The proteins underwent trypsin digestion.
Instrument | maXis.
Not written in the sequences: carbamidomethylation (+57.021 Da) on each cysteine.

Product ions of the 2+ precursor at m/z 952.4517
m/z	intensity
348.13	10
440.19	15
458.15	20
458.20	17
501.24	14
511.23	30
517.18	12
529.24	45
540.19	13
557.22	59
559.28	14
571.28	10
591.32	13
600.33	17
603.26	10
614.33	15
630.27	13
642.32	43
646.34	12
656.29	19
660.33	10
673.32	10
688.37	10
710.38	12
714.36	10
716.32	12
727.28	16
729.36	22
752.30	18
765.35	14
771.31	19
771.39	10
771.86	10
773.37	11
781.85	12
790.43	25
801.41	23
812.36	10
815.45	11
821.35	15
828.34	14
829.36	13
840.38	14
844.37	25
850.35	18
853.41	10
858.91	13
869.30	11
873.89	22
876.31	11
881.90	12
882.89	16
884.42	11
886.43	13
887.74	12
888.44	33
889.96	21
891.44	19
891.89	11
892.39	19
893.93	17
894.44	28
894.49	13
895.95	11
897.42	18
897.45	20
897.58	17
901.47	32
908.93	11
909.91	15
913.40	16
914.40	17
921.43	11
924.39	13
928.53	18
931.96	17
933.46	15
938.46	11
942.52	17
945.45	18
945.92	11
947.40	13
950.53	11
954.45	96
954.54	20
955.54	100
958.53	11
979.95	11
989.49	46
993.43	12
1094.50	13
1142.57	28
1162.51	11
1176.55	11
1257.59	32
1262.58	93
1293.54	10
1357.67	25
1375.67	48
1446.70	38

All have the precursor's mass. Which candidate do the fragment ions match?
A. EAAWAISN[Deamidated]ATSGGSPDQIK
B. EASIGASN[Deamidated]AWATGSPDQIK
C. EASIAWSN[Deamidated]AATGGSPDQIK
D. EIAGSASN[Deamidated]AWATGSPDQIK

The answer is A, EAAWAISN[Deamidated]ATSGGSPDQIK.

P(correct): 0.98
Fragment annotation: 440.19: b4-H2O | 458.20: b4 | 501.24: a5 | 511.23: b5-H2O | 529.24: b5 | 600.33: y5 | 614.33: a6 | 642.32: b6 | 729.36: b7 | 801.41: y8 | 844.37: b8 | 888.44: y9 | 897.42: b9-H2O | 989.49: y10 | 1262.58: y13 | 1357.67: y14-H2O | 1375.67: y14 | 1446.70: y15